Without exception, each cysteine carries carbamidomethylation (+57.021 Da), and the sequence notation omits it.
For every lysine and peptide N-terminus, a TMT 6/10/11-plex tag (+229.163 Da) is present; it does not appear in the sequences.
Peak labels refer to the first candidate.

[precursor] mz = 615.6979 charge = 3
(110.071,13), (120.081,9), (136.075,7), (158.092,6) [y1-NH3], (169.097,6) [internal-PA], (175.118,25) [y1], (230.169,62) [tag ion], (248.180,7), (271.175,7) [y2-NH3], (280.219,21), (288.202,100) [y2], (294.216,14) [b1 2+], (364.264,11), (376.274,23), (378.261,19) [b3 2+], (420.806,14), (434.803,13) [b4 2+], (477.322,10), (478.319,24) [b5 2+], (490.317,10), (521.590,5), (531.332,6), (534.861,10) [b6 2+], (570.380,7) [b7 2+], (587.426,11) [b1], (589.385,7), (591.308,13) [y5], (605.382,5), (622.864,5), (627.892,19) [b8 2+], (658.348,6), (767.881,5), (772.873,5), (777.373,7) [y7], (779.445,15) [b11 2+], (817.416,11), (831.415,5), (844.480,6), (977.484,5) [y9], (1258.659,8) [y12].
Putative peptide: KPAISLADSTDLR
Estimated confidence: 0.99
Modified residues: only the fixed ones
Elemental formula: C75[13C]8H143N19[15N]2O25
Explained intensity: 66%
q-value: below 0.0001
Source protein: Striatin-interacting protein 1 (Strip1, Q8C079)
Organism: Mus musculus
Measured neutral mass: 1844.072 Da
Order taken from the database: P2-A3, S9-D11

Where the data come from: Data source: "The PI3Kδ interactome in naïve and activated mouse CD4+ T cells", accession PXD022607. Source organism: Mus musculus. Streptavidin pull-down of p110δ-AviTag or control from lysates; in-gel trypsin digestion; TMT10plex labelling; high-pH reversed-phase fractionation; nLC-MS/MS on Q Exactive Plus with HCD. Conditions of this sample: material: CD4+ T cell blasts; extract: streptavidin affinity purification; mixed: p110δ-AviTag vs control pull-down, unstimulated vs TCR-stimulated. Cleaved with trypsin. The spectra come from Q Exactive Plus, and fragmentation was by HCD.